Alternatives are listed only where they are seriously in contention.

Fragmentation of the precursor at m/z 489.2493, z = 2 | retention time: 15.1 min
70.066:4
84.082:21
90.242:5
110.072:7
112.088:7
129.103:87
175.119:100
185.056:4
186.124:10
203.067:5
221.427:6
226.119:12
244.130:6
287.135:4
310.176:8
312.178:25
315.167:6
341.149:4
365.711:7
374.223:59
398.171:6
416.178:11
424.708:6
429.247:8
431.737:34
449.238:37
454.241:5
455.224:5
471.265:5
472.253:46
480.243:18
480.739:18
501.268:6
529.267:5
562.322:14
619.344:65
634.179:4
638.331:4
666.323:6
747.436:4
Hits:
- DDKGIHHR - 0.99
Formula: C40H64N16O13 | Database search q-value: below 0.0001 | Protein's organism: Homo sapiens | Neutral mass: 976.484 Da
Labelled peaks: 175.12 = y(1); 619.34 = y(5); 374.22 = y(6)^2; 449.24 = y(3); 431.74 = y(7)^2; 312.18 = y(2); 84.08 = immonium K-NH3; 480.74 = parent-NH3^2; 480.24 = parent-H2O^2; 562.32 = y(4); 416.18 = b(4); 186.12 = KG internal; 310.18 = y(5)^2; 110.07 = immonium H; 365.71 = y(6)-NH3^2; 112.09 = immonium R-NH3; 666.32 = b(6); 398.17 = b(4)-H2O; 501.27 = a(5); 244.13 = DK internal; 529.27 = b(5); 203.07 = a(2); 341.15 = b(3)-H2O; 638.33 = a(6); 747.44 = y(6)

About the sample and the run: Organism of origin: Homo sapiens. GFP-Trap pull-down from transfected HEK293 lysates, on-bead trypsin/LysC digestion, C18 StageTip desalting; nanoLC (50 cm C18, 91 min gradient) on Q Exactive HF-X, data-dependent top-20 HCD, label-free quantification. Recorded for this sample: strain: HEK293; material: cell lysate; extract: GFP-Trap affinity pull-down. Cleavage enzyme: trypsin. Data were collected with HCD fragmentation on Q Exactive HF-X.